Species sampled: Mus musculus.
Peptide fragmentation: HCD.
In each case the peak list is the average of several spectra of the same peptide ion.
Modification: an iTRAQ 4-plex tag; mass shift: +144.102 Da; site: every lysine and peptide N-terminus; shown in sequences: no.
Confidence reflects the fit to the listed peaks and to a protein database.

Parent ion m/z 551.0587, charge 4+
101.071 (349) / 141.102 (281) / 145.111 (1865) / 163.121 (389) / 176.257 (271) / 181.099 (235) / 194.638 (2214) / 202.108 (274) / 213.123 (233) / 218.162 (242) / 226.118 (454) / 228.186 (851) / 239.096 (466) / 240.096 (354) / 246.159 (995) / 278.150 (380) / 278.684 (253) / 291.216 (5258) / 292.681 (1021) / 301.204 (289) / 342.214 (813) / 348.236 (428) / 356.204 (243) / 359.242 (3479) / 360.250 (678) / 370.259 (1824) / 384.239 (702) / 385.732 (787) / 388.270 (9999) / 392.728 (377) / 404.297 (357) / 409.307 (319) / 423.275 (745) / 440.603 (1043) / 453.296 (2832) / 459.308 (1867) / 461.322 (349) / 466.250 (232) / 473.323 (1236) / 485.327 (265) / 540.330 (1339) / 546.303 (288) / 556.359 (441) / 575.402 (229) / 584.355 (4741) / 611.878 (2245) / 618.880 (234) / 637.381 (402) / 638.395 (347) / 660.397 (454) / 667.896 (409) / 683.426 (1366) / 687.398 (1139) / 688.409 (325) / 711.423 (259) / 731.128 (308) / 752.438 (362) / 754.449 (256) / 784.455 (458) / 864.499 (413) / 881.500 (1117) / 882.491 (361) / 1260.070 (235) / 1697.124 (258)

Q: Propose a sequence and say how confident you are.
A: TLPQVSPKT(ph)PPPMAPK
Est. probability: 0.90
Runners-up: TLPQVS(ph)PKTPPPMAPK (0.05)

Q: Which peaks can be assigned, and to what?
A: {"y2": 388.27, "y1": 291.22, "b4": 584.36, "b2": 359.24, "b9-H3PO4^2+": 611.88, "y2^2+": 194.64, "y3": 459.31, "cleaved tag": 145.11, "y2-H2O": 370.26, "b5": 683.43, "y5": 687.40, "y7": 881.50, "b1": 246.16, "b2 isotope": 360.25, "y6": 784.46, "PQ internal": 226.12, "b10-H3PO4^2+": 660.40, "a4": 556.36, "y6^2+": 392.73, "b6-H2O": 752.44, "y7 isotope": 882.49, "imm Q": 101.07, "y5 isotope": 688.41, "a1": 218.16, "y9-H3PO4^2+": 618.88}

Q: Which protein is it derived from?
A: Synaptopodin 2-like protein (Synpo2l, Q8BWB1), residues 694 to 709.